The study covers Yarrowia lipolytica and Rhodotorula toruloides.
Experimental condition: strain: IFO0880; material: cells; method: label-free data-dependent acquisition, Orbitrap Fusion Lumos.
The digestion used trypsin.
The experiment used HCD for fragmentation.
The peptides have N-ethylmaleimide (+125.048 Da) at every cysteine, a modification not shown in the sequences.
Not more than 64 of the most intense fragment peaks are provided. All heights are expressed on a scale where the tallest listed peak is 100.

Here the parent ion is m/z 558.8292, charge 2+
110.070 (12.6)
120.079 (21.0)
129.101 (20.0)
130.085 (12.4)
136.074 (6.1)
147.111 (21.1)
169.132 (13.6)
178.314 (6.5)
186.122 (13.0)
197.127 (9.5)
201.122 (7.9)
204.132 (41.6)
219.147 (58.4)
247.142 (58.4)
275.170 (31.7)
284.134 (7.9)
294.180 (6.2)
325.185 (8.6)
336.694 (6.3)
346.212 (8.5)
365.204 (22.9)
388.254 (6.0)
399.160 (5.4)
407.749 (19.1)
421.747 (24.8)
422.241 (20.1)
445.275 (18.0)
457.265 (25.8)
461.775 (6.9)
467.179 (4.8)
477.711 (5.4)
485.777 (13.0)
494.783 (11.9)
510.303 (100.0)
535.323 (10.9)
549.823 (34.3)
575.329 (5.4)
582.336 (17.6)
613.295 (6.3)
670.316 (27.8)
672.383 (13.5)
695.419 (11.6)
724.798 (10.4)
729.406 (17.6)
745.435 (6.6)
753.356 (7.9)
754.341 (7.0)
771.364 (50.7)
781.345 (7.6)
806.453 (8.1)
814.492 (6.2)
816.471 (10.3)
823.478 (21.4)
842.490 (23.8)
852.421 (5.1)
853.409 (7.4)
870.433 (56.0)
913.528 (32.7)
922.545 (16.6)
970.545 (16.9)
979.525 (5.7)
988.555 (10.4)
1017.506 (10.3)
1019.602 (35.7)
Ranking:
- PPVQLHGLAGK (firm)
Modified residues: none | Formula: C51H85N15O13 | Calculated monoisotopic mass: 1115.6451 Da | Error: -1.1 ppm | Matched intensity: 61% | Observed mass: 1115.644 Da
Interpreted peaks: y10²⁺ (510.303), y2 (204.132), y10 (1019.602), prec-H2O²⁺ (549.823), b9 (913.528), y3 (275.170), b9²⁺ (457.265), b8²⁺ (421.747), b8 (842.490), b7²⁺ (365.204), y8 (823.478), y1 (147.111), b4 (422.241), y1-H2O (129.101), y5 (445.275), y6 (582.336), b7 (729.406), b10 (970.545), y9 (922.545), PV-CO internal (169.132), b6 (672.383), y2-H2O (186.122), b10²⁺ (485.777), imm(H) (110.070), y1-NH3 (130.085), y7 (695.419), b5 (535.323), PV internal (197.127), PVQ internal (325.185), y8-NH3 (806.453), y9²⁺ (461.775), b6²⁺ (336.694), a8 (814.492), b3 (294.180), y4 (388.254), PVQLH internal (575.329)